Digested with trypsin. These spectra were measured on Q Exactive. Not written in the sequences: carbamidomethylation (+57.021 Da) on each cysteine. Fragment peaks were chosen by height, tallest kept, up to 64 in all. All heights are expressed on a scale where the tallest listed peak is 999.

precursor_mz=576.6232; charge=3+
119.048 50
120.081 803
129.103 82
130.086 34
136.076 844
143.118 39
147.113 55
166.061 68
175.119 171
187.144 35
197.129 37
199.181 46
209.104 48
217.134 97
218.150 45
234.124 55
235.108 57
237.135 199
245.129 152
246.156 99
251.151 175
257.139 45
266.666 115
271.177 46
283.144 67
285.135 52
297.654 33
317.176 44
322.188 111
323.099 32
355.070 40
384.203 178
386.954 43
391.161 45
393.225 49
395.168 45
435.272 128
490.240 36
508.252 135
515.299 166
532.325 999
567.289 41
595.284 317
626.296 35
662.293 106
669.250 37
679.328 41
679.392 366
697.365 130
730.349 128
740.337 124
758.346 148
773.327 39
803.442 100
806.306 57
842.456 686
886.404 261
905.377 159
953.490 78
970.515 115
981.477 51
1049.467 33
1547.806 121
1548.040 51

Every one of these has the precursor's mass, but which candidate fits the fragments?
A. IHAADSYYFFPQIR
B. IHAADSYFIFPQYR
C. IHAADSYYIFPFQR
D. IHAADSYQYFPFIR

Selected: D, IHAADSYQYFPFIR. Totals of matched b and y ions: 9 for A, 9 for B, 9 for C and 16 for D.

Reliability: confident, 99%
Annotated peaks: 175.119 (y1 +R) | 435.272 (y3 +FI) | 532.325 (y4 +P) | 266.666 (y4^2+) | 679.392 (y5 +F) | 842.456 (y6 +Y) | 970.515 (y7 +Q) | 567.289 (y8^2+ +Y) | 251.151 (b2 +IH) | 322.188 (b3 +A) | 393.225 (b4 +A) | 508.252 (b5 +D) | 595.284 (b6 +S) | 758.346 (b7 +Y) | 886.404 (b8 +Q) | 1049.467 (b9 +Y) | 271.177 (y2-17) | 515.299 (y4-17) | 953.490 (y7-17) | 730.349 (y12-18^2+) | 490.240 (b5-18) | 740.337 (b7-18) | 209.104 (internal-HA) | 217.134 (internal-FP-28) | 245.129 (internal-FP) | 395.168 (internal-HAAD) | 120.081 (F immonium) | 136.076 (Y immonium)